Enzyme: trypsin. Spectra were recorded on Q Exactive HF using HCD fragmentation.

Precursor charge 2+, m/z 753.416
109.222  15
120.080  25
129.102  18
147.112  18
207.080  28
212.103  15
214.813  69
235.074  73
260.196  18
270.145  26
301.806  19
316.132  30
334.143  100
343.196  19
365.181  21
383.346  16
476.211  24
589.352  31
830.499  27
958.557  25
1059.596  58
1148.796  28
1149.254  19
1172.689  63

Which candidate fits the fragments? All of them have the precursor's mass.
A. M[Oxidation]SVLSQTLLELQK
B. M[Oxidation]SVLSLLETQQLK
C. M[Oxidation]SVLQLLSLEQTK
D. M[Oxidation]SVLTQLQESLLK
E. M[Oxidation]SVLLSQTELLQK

Chosen: D (M[Oxidation]SVLTQLQESLLK). Ion matches (b and y): 5 for A, 6 for B, 5 for C, 9 for D and 5 for E.

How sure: 0.99
Peak assignments: 147.112 -> y1; 260.196 -> y2; 589.352 -> y5; 830.499 -> y7; 958.557 -> y8; 1059.596 -> y9; 1172.689 -> y10; 235.074 -> b2; 334.143 -> b3; 129.102 -> y1-H2O; 270.145 -> b3-CH4SO; 316.132 -> b3-H2O; 207.080 -> a2; 343.196 -> LTQ internal